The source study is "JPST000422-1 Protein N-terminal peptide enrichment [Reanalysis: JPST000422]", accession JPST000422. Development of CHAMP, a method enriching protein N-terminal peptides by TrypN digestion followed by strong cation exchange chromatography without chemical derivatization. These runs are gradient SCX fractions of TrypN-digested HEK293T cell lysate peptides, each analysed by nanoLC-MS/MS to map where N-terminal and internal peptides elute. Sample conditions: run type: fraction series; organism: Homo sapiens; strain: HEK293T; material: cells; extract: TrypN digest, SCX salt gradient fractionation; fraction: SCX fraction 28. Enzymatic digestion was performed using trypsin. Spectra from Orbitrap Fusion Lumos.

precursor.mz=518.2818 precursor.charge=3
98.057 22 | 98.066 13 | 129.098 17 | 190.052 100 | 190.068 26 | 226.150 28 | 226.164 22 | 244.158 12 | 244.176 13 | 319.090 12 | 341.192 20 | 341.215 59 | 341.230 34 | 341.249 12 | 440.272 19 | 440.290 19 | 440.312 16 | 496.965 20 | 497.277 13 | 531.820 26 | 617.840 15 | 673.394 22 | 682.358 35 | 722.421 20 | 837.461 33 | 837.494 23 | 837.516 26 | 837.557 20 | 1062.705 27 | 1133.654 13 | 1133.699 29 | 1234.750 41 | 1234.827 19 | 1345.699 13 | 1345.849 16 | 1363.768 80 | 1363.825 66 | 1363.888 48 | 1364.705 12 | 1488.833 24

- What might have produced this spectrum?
  (ac)-M(ox)ETAPKPGKDVPPK
Match probability: 99%
Close rivals: none found

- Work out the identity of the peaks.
  - b1, 190.052
- y13, 1363.768
- y3, 341.215
- y12, 1234.750
- y13++, 682.358
- y2-H2O, 226.150
- y10++, 531.820
- y8, 837.494
- y13-H2O++, 673.394
- y7-H2O, 722.421
- y4, 440.290
- y1-H2O, 129.098
- y12++, 617.840
- y13-H2O, 1345.699
- y11, 1133.654
- b2, 319.090
- y2, 244.158

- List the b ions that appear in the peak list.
  b1 and b2.

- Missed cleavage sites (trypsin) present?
  Uncut after K9; total 1.